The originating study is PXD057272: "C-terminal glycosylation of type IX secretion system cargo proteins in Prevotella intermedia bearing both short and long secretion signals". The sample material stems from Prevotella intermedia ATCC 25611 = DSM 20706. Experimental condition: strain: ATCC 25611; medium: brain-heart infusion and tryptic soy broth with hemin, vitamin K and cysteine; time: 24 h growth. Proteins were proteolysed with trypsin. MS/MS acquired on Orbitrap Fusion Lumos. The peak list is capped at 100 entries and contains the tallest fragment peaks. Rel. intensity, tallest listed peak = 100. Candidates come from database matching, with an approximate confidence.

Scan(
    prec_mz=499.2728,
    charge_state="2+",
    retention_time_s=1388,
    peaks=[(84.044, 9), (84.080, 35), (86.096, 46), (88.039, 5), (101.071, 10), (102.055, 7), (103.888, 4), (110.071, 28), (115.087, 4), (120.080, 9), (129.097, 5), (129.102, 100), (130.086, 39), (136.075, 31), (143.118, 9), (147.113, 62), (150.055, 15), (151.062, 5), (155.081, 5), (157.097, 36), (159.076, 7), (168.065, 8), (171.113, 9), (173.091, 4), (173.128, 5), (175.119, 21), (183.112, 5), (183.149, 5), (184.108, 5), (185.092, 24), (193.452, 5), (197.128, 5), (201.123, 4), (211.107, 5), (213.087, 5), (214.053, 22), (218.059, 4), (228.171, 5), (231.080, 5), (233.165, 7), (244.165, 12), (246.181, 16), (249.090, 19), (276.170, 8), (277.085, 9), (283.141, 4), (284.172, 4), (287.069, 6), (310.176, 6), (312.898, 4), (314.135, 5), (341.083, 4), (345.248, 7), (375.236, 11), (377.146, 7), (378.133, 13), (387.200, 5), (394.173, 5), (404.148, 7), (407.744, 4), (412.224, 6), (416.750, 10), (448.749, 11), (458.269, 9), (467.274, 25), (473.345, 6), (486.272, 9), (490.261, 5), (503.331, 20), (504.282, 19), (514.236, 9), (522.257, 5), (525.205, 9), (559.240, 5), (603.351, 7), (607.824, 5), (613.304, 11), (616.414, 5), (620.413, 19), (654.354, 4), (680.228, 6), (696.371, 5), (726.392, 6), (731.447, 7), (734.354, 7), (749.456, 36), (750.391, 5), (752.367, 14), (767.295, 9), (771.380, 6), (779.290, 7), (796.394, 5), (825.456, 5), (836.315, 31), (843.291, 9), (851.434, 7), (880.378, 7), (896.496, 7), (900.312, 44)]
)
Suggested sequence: TM[+15.9949]EFKVVK
Conf.: 0.99
Modifications: oxidation on M2; Molecular formula: C45H76N10O13S; Precursor mass error: -0.4 ppm; Bond coverage: 7 of 7; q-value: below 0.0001; Observed mass: 996.531 Da
Assigned peaks: imm. E-H2O (84.044), imm. K-NH3 (84.080), imm. E (102.055), imm. F (120.080), y1-H2O (129.102), y1-NH3 (130.086), y1 (147.113), b2-CH4SO (185.092), y2-H2O (228.171), b2-H2O (231.080), y2 (246.181), b2 (249.090), b3-CH4SO (314.135), y3 (345.248), internal FKV (375.236), b3 (378.133), y7-CH4SO++ (416.750), y7++ (448.749), prec-CH4SO++ (467.274), y4 (473.345), internal EFKV (504.282), b4 (525.205), y5 (620.413), y6-H2O (731.447), b6-H2O (734.354), y6 (749.456), b6 (752.367), b7 (851.434), y7 (896.496)
Likely also present: AVVLVSHDR, charge 2, m/z 498.28; its peaks: b2 (171.113), y1 (175.119), y4 (514.236), y5 (613.304), y6 (726.392), y7 (825.456)